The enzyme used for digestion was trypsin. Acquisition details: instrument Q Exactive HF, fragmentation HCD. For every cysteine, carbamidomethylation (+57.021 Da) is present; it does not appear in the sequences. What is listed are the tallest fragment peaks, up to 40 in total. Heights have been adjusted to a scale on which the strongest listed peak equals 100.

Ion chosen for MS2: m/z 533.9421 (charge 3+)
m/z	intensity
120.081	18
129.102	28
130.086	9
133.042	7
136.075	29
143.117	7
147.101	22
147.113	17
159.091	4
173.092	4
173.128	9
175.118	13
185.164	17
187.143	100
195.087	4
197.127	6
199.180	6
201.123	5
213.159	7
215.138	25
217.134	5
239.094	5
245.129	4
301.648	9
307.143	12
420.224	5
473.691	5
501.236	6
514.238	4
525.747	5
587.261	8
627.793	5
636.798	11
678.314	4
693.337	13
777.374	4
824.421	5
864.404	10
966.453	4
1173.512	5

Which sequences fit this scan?
TIIVDGHSVEELCK, 0.99

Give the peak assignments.
y1 147.113
y2 307.143
y3 420.224
y5 678.314
y6 777.374
y7 864.404
y8++ 501.236
y10 1173.512
y10++ 587.261
y11++ 636.798
y12++ 693.337
b2 215.138
y1-H2O 129.102
y1-NH3 130.086
y11-H2O++ 627.793
b2-H2O 197.127
a2 187.143
IV-CO internal 185.164
GH internal 195.087
IV internal 213.159
Imm-C(cam) 133.042

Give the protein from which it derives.
Transketolase (Tkt, P40142), residues 213 to 226.

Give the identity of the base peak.
The peak at m/z 187.143 is assigned to a2, which represents the first 2 residues (TI), charge 1+, minus CO.